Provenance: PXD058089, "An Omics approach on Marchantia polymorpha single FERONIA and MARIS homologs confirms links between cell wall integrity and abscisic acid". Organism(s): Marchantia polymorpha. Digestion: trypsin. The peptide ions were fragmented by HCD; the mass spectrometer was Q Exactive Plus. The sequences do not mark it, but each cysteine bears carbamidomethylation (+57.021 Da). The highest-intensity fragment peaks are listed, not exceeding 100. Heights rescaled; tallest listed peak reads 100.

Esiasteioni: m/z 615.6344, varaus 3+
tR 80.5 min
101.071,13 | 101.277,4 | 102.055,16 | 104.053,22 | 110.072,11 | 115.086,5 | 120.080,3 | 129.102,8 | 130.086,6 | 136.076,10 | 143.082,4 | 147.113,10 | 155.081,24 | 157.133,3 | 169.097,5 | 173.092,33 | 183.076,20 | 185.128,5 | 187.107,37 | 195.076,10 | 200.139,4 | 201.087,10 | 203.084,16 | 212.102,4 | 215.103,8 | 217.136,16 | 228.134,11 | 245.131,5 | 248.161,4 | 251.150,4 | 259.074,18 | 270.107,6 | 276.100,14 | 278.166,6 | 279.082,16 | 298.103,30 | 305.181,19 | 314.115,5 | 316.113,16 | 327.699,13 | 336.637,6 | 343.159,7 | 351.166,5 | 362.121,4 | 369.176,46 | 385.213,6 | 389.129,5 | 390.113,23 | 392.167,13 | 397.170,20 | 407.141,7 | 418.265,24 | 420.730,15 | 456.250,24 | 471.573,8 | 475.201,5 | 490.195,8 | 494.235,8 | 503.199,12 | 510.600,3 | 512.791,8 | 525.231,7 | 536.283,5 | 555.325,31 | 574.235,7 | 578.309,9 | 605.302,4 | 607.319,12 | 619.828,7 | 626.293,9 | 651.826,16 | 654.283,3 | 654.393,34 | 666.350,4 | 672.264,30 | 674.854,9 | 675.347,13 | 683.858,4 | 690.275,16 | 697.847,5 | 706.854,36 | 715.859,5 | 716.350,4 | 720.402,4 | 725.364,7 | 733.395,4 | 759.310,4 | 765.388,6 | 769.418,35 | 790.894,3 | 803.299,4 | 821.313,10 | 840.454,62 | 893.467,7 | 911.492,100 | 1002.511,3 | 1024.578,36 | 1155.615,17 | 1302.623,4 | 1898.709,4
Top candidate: EADVQM[Oxidation]MLAADVHLGTK (almost certain)
Modifications: oxidation on M6
Precursor mass error: +0.3 ppm
Explained intensity: 74%
Bonds covered: 15 of 16
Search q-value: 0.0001
Protein match: Small ribosomal subunit protein uS2 (AXG93_4751s1100, A0A176VH07)
Residues: 7-23
Precursor neutral mass: 1843.881 Da
Peak identities: 101.071 immonium Q, 102.055 a1, 104.053 immonium M, 110.072 immonium H, 115.086 AA-28 internal, 129.102 y1-18, 130.086 y1-17, 143.082 AA internal, 147.113 y1, 157.133 LA-28 internal, 173.092 a2, 183.076 b2-18, 185.128 LA internal, 187.107 DV-28 internal, 200.139 VQ-28 internal, 201.087 b2, 215.103 DV internal, 217.136 ML-28 internal, 228.134 VQ internal, 245.131 ML internal, 248.161 y2, 251.150 HL internal, 276.100 QM[Oxidation] internal, 278.166 y5^2, 279.082 M[Oxidation]M internal, 298.103 b3-18, 305.181 y3, 316.113 b3, 327.699 y6^2, 343.159 DVQ internal, 385.213 y7^2, 392.167 M[Oxidation]ML internal, 397.170 b4-18, 407.141 QM[Oxidation]M internal, 418.265 y4, 420.730 y8^2, 456.250 y9^2, 490.195 DVQM[Oxidation] internal, 510.600 y14^3, 512.791 y10^2, 525.231 b5-18, 555.325 y5, 578.309 y11^2, 619.828 y12-64^2, 651.826 y12^2, 654.393 y6, 672.264 b6-18, 683.858 y13-64^2, 690.275 b6, 706.854 y13-18^2, 715.859 y13^2, 733.395 y14-64^2, 765.388 y14^2, 769.418 y7, 803.299 b7-18, 821.313 b7, 840.454 y8, 911.492 y9, 1024.578 y10, 1155.615 y11